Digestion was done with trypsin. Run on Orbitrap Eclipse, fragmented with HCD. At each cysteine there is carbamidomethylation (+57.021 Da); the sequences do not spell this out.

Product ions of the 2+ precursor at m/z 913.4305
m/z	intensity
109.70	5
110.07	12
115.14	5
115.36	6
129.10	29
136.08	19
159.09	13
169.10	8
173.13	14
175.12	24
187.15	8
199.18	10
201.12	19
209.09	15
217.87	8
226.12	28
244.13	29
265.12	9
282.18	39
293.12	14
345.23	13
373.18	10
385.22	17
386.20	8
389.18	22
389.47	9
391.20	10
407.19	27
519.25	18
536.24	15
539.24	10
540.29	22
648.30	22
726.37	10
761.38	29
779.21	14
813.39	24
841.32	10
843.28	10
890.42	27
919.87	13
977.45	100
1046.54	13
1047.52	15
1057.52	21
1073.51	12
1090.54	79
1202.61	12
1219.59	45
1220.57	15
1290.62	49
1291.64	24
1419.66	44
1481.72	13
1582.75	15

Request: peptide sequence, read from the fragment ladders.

The precursor sits at m/z 913.4305 with charge 2+, so the neutral mass is 1824.846 Da.

Reading from the C-terminal end, the y series starts at water plus a proton (19.018):
y1 175.12: +156.10 = R
y3 391.20: +216.08 = a gap consistent with D + T, or E + S
y4 519.25: +128.05 = Q
y5 648.30: +129.05 = E
y6 761.38: +113.08 = L/I
y7 890.42: +129.04 = E
y8 977.45: +87.03 = S
y9 1090.54: +113.09 = L/I
y10 1219.59: +129.05 = E
y11 1290.62: +71.03 = A
y12 1419.66: +129.04 = E
From the last y ion up to MH+: 406.19 = a gap, left open

b ions: N-terminus first, starting mass one proton (1.007):
b2 244.13: +243.12 = a gap consistent with D + K, or R + S
b3 407.19: +163.06 = Y
b4 536.24: +129.05 = E

What the steps support is {243.12}YEAELSELEQ{216.08}R; they leave the rest open. Mass does not tell L from I, so L stands for either.

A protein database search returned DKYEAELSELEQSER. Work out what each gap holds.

- DK: calculated 243.122, observed 243.12
- SE: calculated 216.075, observed 216.08
The whole peptide comes to 1824.838 Da, against 1824.846 measured.

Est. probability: 99%
Marked peaks:
m/z 175.12: y1
m/z 391.20: y3
m/z 519.25: y4
m/z 648.30: y5
m/z 761.38: y6
m/z 890.42: y7
m/z 977.45: y8
m/z 1090.54: y9
m/z 1219.59: y10
m/z 1290.62: y11
m/z 1419.66: y12
m/z 1582.75: y13
m/z 244.13: b2
m/z 407.19: b3
m/z 536.24: b4
m/z 373.18: y3-H2O
m/z 1073.51: y9-NH3
m/z 226.12: b2-H2O
m/z 389.18: b3-H2O
m/z 173.13: internal LS-CO
m/z 201.12: internal LS
m/z 265.12: internal YE-CO
m/z 293.12: internal YE
m/z 136.08: Imm-Y